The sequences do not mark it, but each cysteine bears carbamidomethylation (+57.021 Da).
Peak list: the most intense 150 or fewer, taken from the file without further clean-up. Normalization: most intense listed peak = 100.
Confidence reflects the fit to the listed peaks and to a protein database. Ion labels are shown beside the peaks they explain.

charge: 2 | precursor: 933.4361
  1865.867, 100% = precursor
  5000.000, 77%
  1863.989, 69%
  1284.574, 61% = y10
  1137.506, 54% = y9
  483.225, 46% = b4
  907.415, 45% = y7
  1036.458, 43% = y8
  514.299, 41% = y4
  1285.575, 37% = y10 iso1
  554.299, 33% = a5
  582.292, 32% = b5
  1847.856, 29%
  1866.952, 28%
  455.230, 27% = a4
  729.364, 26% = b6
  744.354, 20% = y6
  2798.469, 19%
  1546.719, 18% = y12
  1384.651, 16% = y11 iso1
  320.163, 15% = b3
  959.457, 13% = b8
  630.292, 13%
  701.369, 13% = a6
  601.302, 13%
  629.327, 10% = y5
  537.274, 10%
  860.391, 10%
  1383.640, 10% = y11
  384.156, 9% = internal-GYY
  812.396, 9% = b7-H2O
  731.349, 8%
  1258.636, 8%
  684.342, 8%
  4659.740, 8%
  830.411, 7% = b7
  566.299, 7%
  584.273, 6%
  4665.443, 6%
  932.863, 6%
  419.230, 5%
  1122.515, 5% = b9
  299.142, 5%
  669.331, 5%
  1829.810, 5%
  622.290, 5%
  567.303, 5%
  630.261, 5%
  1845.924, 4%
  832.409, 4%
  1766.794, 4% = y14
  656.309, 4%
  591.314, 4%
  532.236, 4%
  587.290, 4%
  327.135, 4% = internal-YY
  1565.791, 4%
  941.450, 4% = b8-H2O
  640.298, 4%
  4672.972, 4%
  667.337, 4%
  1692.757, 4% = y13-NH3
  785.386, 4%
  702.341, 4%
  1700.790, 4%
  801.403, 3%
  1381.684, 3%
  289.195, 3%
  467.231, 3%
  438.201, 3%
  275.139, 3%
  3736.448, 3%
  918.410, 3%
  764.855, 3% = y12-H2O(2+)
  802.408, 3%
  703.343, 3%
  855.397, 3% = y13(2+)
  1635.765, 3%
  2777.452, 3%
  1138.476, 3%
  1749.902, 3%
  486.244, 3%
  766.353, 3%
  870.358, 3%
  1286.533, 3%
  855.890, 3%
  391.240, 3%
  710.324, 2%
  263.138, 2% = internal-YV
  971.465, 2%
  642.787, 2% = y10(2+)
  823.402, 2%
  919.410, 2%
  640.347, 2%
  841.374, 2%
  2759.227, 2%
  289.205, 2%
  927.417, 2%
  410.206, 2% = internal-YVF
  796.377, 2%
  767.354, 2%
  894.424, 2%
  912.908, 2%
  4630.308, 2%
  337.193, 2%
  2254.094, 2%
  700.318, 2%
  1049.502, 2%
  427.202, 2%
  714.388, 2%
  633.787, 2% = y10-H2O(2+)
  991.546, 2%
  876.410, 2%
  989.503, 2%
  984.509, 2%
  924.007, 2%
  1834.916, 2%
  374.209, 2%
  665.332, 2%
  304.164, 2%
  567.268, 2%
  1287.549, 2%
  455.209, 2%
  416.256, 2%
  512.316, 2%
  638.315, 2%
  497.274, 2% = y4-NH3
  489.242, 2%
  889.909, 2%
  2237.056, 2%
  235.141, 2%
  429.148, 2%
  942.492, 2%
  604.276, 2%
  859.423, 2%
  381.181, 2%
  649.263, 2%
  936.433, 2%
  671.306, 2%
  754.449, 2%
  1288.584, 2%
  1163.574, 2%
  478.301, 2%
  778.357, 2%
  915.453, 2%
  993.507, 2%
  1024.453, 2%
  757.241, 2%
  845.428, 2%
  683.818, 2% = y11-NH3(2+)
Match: VGYYVFTEYDDPELR (confidence 0.99)
Modified residues: none; Theoretical neutral mass: 1864.8519 Da; Precursor error: +3.1 ppm; Explained intensity: 55%; Order not shown by the fragments: P12-R15

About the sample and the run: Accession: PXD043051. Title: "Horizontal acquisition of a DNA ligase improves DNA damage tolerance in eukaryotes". This sample is of Adineta vaga origin. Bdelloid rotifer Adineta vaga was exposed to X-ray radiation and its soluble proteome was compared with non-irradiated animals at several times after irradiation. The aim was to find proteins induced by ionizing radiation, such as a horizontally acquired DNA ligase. Recorded for this sample: material: whole animal soluble protein extract. Protein digestion was performed with trypsin. The instrument used was timsTOF Pro.